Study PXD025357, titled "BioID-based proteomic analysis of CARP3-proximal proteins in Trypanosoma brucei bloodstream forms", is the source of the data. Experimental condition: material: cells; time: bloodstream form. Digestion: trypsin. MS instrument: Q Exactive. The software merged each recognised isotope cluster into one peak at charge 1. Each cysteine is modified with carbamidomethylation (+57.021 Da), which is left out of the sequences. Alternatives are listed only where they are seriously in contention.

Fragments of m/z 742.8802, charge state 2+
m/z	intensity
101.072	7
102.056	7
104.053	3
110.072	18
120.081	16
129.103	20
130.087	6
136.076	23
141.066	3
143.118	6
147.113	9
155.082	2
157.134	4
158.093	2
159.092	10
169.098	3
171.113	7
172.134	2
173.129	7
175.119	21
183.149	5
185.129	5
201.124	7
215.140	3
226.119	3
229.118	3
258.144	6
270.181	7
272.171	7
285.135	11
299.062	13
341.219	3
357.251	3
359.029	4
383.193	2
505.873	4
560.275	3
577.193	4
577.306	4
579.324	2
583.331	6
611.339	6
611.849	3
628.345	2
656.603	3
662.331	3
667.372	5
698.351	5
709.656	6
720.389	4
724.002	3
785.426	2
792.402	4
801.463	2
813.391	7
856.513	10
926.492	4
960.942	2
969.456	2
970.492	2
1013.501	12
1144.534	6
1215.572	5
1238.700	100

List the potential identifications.
GIVAMSIDDGTIHR (confidence 0.99)

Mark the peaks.
175.119 (y1), 583.331 (y5), 698.351 (y6), 813.391 (y7), 1013.501 (y9), 1144.534 (y10), 1215.572 (y11), 171.113 (b2), 270.181 (b3), 341.219 (b4), 158.093 (y1-NH3), 143.118 (a2), 104.053 (immonium M), 110.072 (immonium H)

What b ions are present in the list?
b2, b3 and b4.

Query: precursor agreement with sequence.
The deviation from the calculated m/z of 742.8799 is +0.4 ppm.